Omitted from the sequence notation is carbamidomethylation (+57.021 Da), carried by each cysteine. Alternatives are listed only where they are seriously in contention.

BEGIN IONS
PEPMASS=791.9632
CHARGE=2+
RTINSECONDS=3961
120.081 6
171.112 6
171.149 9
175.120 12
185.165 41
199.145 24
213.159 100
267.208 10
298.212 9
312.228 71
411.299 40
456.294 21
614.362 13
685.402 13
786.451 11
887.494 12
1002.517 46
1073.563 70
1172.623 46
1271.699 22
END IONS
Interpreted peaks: 175.120 is y1; 456.294 is y4; 614.362 is y6; 685.402 is y7; 786.451 is y8; 887.494 is y9; 1002.517 is y10; 1073.563 is y11; 1172.623 is y12; 1271.699 is y13; 213.159 is b2; 312.228 is b3; 411.299 is b4; 185.165 is a2; 171.112 is int. VA; 171.149 is int. VV-CO; 199.145 is int. VV; 298.212 is int. VVV
Best candidate: VLVVVADTTASAPALR
Confidence: 99%
PTMs: none
Monoisotopic mass: 1581.9090 Da
Precursor error: +1.8 ppm
Neutral mass: 1581.912 Da
Order taken from the database: V1-L2, S11-A12, P13-L15

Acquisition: The sample derives from Microbacterium sp. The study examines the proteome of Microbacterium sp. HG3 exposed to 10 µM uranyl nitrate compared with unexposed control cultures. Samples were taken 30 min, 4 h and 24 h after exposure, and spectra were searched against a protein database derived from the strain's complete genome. Sample conditions: strain: HG3. Proteins were digested with trypsin. Spectrometer: Q Exactive HF.